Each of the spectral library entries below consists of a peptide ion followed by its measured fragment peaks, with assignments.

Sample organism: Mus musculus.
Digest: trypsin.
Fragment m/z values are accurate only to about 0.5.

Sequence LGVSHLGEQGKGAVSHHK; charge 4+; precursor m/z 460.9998
735.47  36 y7
731.38  24
722.88  14
674.60  28 y13²⁺
645.37  28
644.36  77
618.32  23
617.52  38 y12²⁺ or b13²⁺
607.42  15 y5 or b6
587.37  18
576.79  24 y17³⁺
525.12  20 y10²⁺
518.78  20
508.39  17 y4
495.53  15
487.38  15
486.35  72
466.24  18
452.19  24
446.24  15
443.08  27
429.07  22
417.25  16
410.92  20
389.21  16
379.46  19
353.21  15
284.27  20 y2
275.21  15
274.22  100
266.23  18 y2-H2O
259.08  33
243.65  22
225.16  20
196.05  17
195.07  36
190.14  27
175.11  36
173.06  20
167.10  18
Est. probability: 99%

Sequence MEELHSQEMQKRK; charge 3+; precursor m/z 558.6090
1035.64  29 y8 isotope
1034.60  49 y8
947.53  22 y7
819.54  23 y6
773.13  25
772.16  69 y12²⁺
763.09  46
753.98  31
708.54  26
707.69  73 y11²⁺
698.83  64
690.47  32 y5
689.82  17
654.50  21
643.06  48 y10²⁺
634.54  21
616.40  17
586.61  100 y9²⁺
585.71  19
577.58  42
552.91  24 precursor-H2O³⁺
549.74  27
542.62  19
541.26  40 y4-H2O
540.28  33
526.39  23
522.51  35
517.98  32 y8²⁺
515.28  19
514.40  23
509.13  27
460.26  38
443.17  18
430.33  18
390.25  23 b3
372.29  44
261.08  31 b2
251.15  26
233.12  40 a2
188.02  27
Est. probability: 99%